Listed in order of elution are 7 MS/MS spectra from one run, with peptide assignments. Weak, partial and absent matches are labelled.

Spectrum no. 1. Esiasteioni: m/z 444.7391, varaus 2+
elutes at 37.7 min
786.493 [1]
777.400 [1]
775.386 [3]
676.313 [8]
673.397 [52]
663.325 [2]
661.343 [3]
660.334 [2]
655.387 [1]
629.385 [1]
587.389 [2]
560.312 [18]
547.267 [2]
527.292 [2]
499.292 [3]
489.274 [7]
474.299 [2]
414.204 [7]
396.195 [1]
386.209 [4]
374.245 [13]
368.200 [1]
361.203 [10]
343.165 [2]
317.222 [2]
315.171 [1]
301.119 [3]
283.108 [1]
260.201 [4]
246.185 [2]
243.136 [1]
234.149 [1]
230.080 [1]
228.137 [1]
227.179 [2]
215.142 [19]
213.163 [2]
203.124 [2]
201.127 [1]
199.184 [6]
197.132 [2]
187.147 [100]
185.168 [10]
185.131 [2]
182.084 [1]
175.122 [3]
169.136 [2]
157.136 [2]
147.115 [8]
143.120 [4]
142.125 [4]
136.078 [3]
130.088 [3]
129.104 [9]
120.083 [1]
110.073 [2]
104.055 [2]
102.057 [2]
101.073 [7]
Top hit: IVEADWR
Confidence: 0.90
Molecular formula: C40H61N11O12
Error: +15.2 ppm
Intensity explained: 11%
Peak annotations:
786.493 [1] unknown
777.400 [1] unknown
775.386 [3] y6
676.313 [8] y5
673.397 [52] unknown
663.325 [2] unknown
661.343 [3] unknown
660.334 [2] unknown
655.387 [1] unknown
629.385 [1] unknown
587.389 [2] unknown
560.312 [18] unknown
547.267 [2] y4
527.292 [2] unknown
499.292 [3] unknown
489.274 [7] unknown
474.299 [2] unknown
414.204 [7] unknown
396.195 [1] unknown
386.209 [4] unknown
374.245 [13] unknown
368.200 [1] unknown
361.203 [10] y2
343.165 [2] unknown
317.222 [2] unknown
315.171 [1] unknown
301.119 [3] unknown
283.108 [1] unknown
260.201 [4] unknown
246.185 [2] unknown
243.136 [1] unknown
234.149 [1] unknown
230.080 [1] unknown
228.137 [1] unknown
227.179 [2] unknown
215.142 [19] unknown
213.163 [2] b2
203.124 [2] unknown
201.127 [1] unknown
199.184 [6] unknown
197.132 [2] unknown
187.147 [100] unknown
185.168 [10] a2
185.131 [2] unknown
182.084 [1] unknown
175.122 [3] y1
169.136 [2] unknown
157.136 [2] unknown
147.115 [8] unknown
143.120 [4] unknown
142.125 [4] unknown
136.078 [3] unknown
130.088 [3] unknown
129.104 [9] unknown
120.083 [1] unknown
110.073 [2] unknown
104.055 [2] unknown
102.057 [2] imm E
101.073 [7] unknown
Further peaks fit a co-eluting peptide: TIIADGGIK (2+), giving 147.115 y1 | 215.142 b2 | 260.201 y2 | 317.222 y3 | 374.245 y4 | 489.274 y5 | 560.312 y6 | 673.397 y7

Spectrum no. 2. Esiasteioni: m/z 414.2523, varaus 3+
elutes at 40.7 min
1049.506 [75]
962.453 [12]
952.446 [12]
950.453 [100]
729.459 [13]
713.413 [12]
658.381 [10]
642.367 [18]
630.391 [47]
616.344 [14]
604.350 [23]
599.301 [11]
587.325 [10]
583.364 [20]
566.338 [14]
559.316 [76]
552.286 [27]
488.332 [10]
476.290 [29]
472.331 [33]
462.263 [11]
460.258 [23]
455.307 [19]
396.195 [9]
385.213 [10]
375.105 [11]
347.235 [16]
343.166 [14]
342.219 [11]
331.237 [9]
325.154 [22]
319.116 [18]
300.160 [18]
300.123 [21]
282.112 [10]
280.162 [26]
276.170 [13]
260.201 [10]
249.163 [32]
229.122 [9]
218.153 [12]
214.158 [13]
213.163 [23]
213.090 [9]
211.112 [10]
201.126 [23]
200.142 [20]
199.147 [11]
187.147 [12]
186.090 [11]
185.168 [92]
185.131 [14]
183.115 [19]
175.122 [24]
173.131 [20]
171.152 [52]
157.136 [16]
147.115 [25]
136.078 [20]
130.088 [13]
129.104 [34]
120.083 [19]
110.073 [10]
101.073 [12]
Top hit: KVNIQVPDSIK
Confidence: 0.99
Molecular formula: C55H97N15O17
Error: +13.2 ppm
Intensity explained: 22%
Protein match: CdaA regulatory protein CdaR (CNY62_03630, A0A1D2L2N7)
Taxon: Brochothrix thermosphacta
Peak annotations:
1049.506 [75] unknown
962.453 [12] unknown
952.446 [12] unknown
950.453 [100] unknown
729.459 [13] unknown
713.413 [12] unknown
658.381 [10] y6
642.367 [18] unknown
630.391 [47] unknown
616.344 [14] unknown
604.350 [23] unknown
599.301 [11] unknown
587.325 [10] unknown
583.364 [20] b5
566.338 [14] b5-NH3
559.316 [76] y5
552.286 [27] unknown
488.332 [10] unknown
476.290 [29] unknown
472.331 [33] unknown
462.263 [11] y4
460.258 [23] unknown
455.307 [19] b4
396.195 [9] unknown
385.213 [10] y7-NH3^2
375.105 [11] unknown
347.235 [16] y3
343.166 [14] unknown
342.219 [11] b3
331.237 [9] unknown
325.154 [22] unknown
319.116 [18] unknown
300.160 [18] unknown
300.123 [21] unknown
282.112 [10] unknown
280.162 [26] y5^2
276.170 [13] unknown
260.201 [10] y2
249.163 [32] unknown
229.122 [9] unknown
218.153 [12] unknown
214.158 [13] unknown
213.163 [23] unknown
213.090 [9] unknown
211.112 [10] unknown
201.126 [23] unknown
200.142 [20] unknown
199.147 [11] unknown
187.147 [12] unknown
186.090 [11] unknown
185.168 [92] unknown
185.131 [14] unknown
183.115 [19] unknown
175.122 [24] unknown
173.131 [20] unknown
171.152 [52] unknown
157.136 [16] unknown
147.115 [25] y1
136.078 [20] unknown
130.088 [13] y1-NH3
129.104 [34] y1-H2O
120.083 [19] unknown
110.073 [10] unknown
101.073 [12] imm Q

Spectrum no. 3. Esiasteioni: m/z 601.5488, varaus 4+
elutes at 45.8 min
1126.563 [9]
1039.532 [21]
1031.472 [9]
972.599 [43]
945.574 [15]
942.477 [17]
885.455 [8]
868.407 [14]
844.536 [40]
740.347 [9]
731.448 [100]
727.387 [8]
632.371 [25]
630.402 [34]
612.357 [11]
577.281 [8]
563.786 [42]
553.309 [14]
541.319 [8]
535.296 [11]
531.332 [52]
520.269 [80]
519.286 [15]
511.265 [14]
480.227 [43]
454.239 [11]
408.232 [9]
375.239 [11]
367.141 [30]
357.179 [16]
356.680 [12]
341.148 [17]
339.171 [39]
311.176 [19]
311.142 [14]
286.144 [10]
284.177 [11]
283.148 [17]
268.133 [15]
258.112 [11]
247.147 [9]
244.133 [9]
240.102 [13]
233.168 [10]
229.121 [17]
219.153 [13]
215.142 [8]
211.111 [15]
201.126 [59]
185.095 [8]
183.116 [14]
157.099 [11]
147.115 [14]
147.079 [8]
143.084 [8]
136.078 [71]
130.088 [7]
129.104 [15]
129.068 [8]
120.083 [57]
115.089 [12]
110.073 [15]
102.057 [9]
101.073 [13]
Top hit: DNHIPYQYFVSPGGTDAGTVHK
Confidence: 0.99
Molecular formula: C108H155N29O34
Error: +15.4 ppm
Intensity explained: 41%
Peak annotations:
1126.563 [9] y12
1039.532 [21] y11
1031.472 [9] b8
972.599 [43] unknown
945.574 [15] unknown
942.477 [17] y10
885.455 [8] y9
868.407 [14] b7
844.536 [40] unknown
740.347 [9] b6
731.448 [100] unknown
727.387 [8] y7
632.371 [25] unknown
630.402 [34] unknown
612.357 [11] y6
577.281 [8] b5
563.786 [42] y12^2
553.309 [14] unknown
541.319 [8] y5
535.296 [11] unknown
531.332 [52] unknown
520.269 [80] y11^2
519.286 [15] unknown
511.265 [14] y11-H2O^2
480.227 [43] b4
454.239 [11] unknown
408.232 [9] unknown
375.239 [11] unknown
367.141 [30] b3
357.179 [16] unknown
356.680 [12] unknown
341.148 [17] unknown
339.171 [39] unknown
311.176 [19] unknown
311.142 [14] unknown
286.144 [10] unknown
284.177 [11] y2
283.148 [17] unknown
268.133 [15] unknown
258.112 [11] unknown
247.147 [9] unknown
244.133 [9] unknown
240.102 [13] unknown
233.168 [10] unknown
229.121 [17] unknown
219.153 [13] unknown
215.142 [8] unknown
211.111 [15] unknown
201.126 [59] unknown
185.095 [8] unknown
183.116 [14] unknown
157.099 [11] unknown
147.115 [14] y1
147.079 [8] unknown
143.084 [8] unknown
136.078 [71] imm Y
130.088 [7] y1-NH3
129.104 [15] y1-H2O
129.068 [8] unknown
120.083 [57] imm F
115.089 [12] unknown
110.073 [15] imm H
102.057 [9] unknown
101.073 [13] imm Q

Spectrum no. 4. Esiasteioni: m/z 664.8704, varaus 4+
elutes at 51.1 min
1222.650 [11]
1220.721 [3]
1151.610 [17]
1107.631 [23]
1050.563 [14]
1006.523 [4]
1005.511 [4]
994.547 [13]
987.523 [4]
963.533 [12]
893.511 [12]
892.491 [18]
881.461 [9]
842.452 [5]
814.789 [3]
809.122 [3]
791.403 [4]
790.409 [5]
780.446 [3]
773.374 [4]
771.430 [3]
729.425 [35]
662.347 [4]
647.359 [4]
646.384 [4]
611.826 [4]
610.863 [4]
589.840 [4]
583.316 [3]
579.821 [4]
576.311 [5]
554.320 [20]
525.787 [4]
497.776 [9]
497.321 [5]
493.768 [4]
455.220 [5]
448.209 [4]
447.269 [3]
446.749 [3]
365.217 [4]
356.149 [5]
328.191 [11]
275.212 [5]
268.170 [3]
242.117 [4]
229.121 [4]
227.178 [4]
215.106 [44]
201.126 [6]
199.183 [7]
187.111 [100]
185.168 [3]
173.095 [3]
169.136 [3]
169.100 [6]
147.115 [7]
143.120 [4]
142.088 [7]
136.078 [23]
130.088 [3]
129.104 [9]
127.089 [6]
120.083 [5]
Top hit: DVILNRPIADVDIATSAYPEEVKK
Confidence: 0.90
Molecular formula: C118H194N30O39
Error: +15.2 ppm
Intensity explained: 71%
Protein match: CCA-adding enzyme (cca, A0A1D2KUV8)
Taxon: Brochothrix thermosphacta
Peak annotations:
1222.650 [11] y11
1220.721 [3] unknown
1151.610 [17] y10
1107.631 [23] b10
1050.563 [14] y9
1006.523 [4] unknown
1005.511 [4] unknown
994.547 [13] unknown
987.523 [4] unknown
963.533 [12] y8
893.511 [12] unknown
892.491 [18] y7
881.461 [9] unknown
842.452 [5] unknown
814.789 [3] y22^3
809.122 [3] unknown
791.403 [4] unknown
790.409 [5] unknown
780.446 [3] unknown
773.374 [4] unknown
771.430 [3] unknown
729.425 [35] y6
662.347 [4] unknown
647.359 [4] unknown
646.384 [4] unknown
611.826 [4] y11^2
610.863 [4] unknown
589.840 [4] unknown
583.316 [3] int. PEEVK
579.821 [4] unknown
576.311 [5] y10^2
554.320 [20] b10^2
525.787 [4] y9^2
497.776 [9] unknown
497.321 [5] unknown
493.768 [4] unknown
455.220 [5] int. PEEV
448.209 [4] unknown
447.269 [3] unknown
446.749 [3] y7^2
365.217 [4] y6^2
356.149 [5] int. PEE
328.191 [11] b3
275.212 [5] y2
268.170 [3] unknown
242.117 [4] unknown
229.121 [4] int. DI
227.178 [4] int. IL
215.106 [44] b2
201.126 [6] int. DI-CO
199.183 [7] int. IL-CO
187.111 [100] a2
185.168 [3] unknown
173.095 [3] int. AT
169.136 [3] unknown
169.100 [6] unknown
147.115 [7] y1
143.120 [4] unknown
142.088 [7] unknown
136.078 [23] imm Y
130.088 [3] y1-NH3
129.104 [9] y1-H2O
127.089 [6] unknown
120.083 [5] unknown

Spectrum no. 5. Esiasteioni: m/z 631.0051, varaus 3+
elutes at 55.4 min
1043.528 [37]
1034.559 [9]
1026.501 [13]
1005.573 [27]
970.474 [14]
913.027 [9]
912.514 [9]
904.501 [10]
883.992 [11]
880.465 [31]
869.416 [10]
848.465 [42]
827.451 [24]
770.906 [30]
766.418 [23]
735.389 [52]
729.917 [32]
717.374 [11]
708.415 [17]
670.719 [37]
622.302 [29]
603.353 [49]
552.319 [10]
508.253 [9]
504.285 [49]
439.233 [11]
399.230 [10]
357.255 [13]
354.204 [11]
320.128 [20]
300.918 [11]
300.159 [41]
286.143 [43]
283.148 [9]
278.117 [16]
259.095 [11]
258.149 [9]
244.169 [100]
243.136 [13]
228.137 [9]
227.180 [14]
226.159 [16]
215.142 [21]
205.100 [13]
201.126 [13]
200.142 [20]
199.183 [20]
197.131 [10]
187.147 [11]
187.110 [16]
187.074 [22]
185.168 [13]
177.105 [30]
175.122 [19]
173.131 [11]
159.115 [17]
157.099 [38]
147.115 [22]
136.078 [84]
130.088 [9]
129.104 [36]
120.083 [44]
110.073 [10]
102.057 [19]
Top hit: EHLQNLIYNYVSLER
Confidence: 0.95
Molecular formula: C85H131N23O26
Error: +15.8 ppm
Intensity explained: 33%
Peak annotations:
1043.528 [37] y8
1034.559 [9] unknown
1026.501 [13] y8-NH3
1005.573 [27] unknown
970.474 [14] unknown
913.027 [9] unknown
912.514 [9] unknown
904.501 [10] unknown
883.992 [11] unknown
880.465 [31] y7
869.416 [10] unknown
848.465 [42] b7
827.451 [24] unknown
770.906 [30] unknown
766.418 [23] y6
735.389 [52] b6
729.917 [32] unknown
717.374 [11] b6-H2O
708.415 [17] unknown
670.719 [37] unknown
622.302 [29] b5
603.353 [49] y5
552.319 [10] unknown
508.253 [9] b4
504.285 [49] y4
439.233 [11] unknown
399.230 [10] unknown
357.255 [13] unknown
354.204 [11] unknown
320.128 [20] unknown
300.918 [11] unknown
300.159 [41] unknown
286.143 [43] unknown
283.148 [9] unknown
278.117 [16] unknown
259.095 [11] unknown
258.149 [9] unknown
244.169 [100] unknown
243.136 [13] unknown
228.137 [9] unknown
227.180 [14] unknown
226.159 [16] unknown
215.142 [21] unknown
205.100 [13] unknown
201.126 [13] unknown
200.142 [20] unknown
199.183 [20] unknown
197.131 [10] unknown
187.147 [11] unknown
187.110 [16] unknown
187.074 [22] unknown
185.168 [13] unknown
177.105 [30] unknown
175.122 [19] y1
173.131 [11] unknown
159.115 [17] unknown
157.099 [38] unknown
147.115 [22] unknown
136.078 [84] imm Y
130.088 [9] unknown
129.104 [36] unknown
120.083 [44] unknown
110.073 [10] imm H
102.057 [19] a1

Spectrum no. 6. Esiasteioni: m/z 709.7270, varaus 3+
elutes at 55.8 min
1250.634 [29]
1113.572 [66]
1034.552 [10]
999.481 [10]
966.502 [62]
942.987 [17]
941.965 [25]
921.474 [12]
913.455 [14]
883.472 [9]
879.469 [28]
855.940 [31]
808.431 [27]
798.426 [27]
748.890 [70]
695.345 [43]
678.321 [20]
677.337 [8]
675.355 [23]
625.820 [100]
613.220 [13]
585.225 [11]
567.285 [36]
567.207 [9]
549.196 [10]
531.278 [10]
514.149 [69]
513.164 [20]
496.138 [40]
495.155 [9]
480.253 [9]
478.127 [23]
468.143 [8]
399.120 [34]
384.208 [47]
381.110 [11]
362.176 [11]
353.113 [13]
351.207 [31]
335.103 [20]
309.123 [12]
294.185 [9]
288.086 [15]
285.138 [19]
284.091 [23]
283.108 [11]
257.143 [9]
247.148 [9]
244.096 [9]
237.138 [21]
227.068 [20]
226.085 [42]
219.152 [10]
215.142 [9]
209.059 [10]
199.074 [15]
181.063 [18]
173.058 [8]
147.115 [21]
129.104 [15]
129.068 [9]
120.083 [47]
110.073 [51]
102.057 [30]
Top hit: ELTTRPNAPILDFAHYLR
Confidence: 0.60
Peak annotations:
1250.634 [29] unknown
1113.572 [66] unknown
1034.552 [10] y8
999.481 [10] unknown
966.502 [62] unknown
942.987 [17] unknown
941.965 [25] unknown
921.474 [12] y7
913.455 [14] unknown
883.472 [9] b8
879.469 [28] unknown
855.940 [31] unknown
808.431 [27] unknown
798.426 [27] unknown
748.890 [70] unknown
695.345 [43] unknown
678.321 [20] unknown
677.337 [8] unknown
675.355 [23] unknown
625.820 [100] unknown
613.220 [13] unknown
585.225 [11] unknown
567.285 [36] unknown
567.207 [9] unknown
549.196 [10] unknown
531.278 [10] unknown
514.149 [69] unknown
513.164 [20] unknown
496.138 [40] unknown
495.155 [9] unknown
480.253 [9] unknown
478.127 [23] unknown
468.143 [8] unknown
399.120 [34] unknown
384.208 [47] unknown
381.110 [11] unknown
362.176 [11] unknown
353.113 [13] unknown
351.207 [31] unknown
335.103 [20] unknown
309.123 [12] unknown
294.185 [9] unknown
288.086 [15] unknown
285.138 [19] unknown
284.091 [23] unknown
283.108 [11] unknown
257.143 [9] unknown
247.148 [9] unknown
244.096 [9] unknown
237.138 [21] unknown
227.068 [20] unknown
226.085 [42] unknown
219.152 [10] unknown
215.142 [9] a2
209.059 [10] unknown
199.074 [15] unknown
181.063 [18] unknown
173.058 [8] unknown
147.115 [21] unknown
129.104 [15] unknown
129.068 [9] unknown
120.083 [47] imm F
110.073 [51] imm H
102.057 [30] a1

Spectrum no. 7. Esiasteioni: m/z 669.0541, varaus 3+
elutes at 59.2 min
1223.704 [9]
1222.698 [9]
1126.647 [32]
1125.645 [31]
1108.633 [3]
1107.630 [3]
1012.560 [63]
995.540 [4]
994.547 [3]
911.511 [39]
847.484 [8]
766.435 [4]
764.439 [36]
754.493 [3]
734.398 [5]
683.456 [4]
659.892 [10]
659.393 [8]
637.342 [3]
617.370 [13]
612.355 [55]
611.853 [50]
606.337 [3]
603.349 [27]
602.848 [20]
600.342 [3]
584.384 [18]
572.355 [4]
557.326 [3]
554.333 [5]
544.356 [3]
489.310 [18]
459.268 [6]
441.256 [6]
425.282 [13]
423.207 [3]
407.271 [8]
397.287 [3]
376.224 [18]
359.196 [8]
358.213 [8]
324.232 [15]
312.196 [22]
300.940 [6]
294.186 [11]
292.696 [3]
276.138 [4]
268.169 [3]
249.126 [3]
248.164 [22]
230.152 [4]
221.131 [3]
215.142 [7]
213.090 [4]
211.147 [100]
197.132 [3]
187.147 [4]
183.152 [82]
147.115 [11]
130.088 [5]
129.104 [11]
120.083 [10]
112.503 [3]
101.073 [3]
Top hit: TKIIFMGTPDFAVPVLQK
Confidence: 0.90
Molecular formula: C95H153N21O24S
Error: +14.3 ppm
Intensity explained: 8%
Protein match: Methionyl-tRNA formyltransferase (fmt, A0A1D2JXB8)
Taxon: Brochothrix thermosphacta
Peak annotations:
1223.704 [9] unknown
1222.698 [9] unknown
1126.647 [32] unknown
1125.645 [31] unknown
1108.633 [3] unknown
1107.630 [3] unknown
1012.560 [63] unknown
995.540 [4] unknown
994.547 [3] unknown
911.511 [39] unknown
847.484 [8] unknown
766.435 [4] unknown
764.439 [36] unknown
754.493 [3] y7
734.398 [5] unknown
683.456 [4] y6
659.892 [10] unknown
659.393 [8] unknown
637.342 [3] unknown
617.370 [13] unknown
612.355 [55] unknown
611.853 [50] unknown
606.337 [3] unknown
603.349 [27] unknown
602.848 [20] unknown
600.342 [3] unknown
584.384 [18] y5
572.355 [4] unknown
557.326 [3] y10^2
554.333 [5] unknown
544.356 [3] unknown
489.310 [18] unknown
459.268 [6] unknown
441.256 [6] unknown
425.282 [13] unknown
423.207 [3] unknown
407.271 [8] unknown
397.287 [3] unknown
376.224 [18] unknown
359.196 [8] unknown
358.213 [8] unknown
324.232 [15] unknown
312.196 [22] unknown
300.940 [6] unknown
294.186 [11] unknown
292.696 [3] y5^2
276.138 [4] unknown
268.169 [3] unknown
249.126 [3] unknown
248.164 [22] unknown
230.152 [4] b2
221.131 [3] unknown
215.142 [7] unknown
213.090 [4] unknown
211.147 [100] unknown
197.132 [3] unknown
187.147 [4] unknown
183.152 [82] unknown
147.115 [11] y1
130.088 [5] y1-NH3
129.104 [11] y1-H2O
120.083 [10] imm F
112.503 [3] unknown
101.073 [3] imm Q
Further peaks fit a co-eluting peptide: LPLTFFQIQTK (2+), giving 211.147 b2 | 248.164 y2 | 324.232 b3 | 376.224 y3 | 425.282 b4 | 489.310 y4 | 572.355 b5 | 617.370 y5 | 764.439 y6 | 847.484 b7 | 911.511 y7 | 1012.560 y8 | 1125.645 y9 | 1222.698 y10

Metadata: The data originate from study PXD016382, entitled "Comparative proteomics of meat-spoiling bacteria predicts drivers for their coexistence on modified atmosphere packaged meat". Sample conditions: material: bacterial cells; medium: meat simulation medium; time: exponential growth phase. Protease: trypsin. Setup: Q Exactive HF-X, HCD.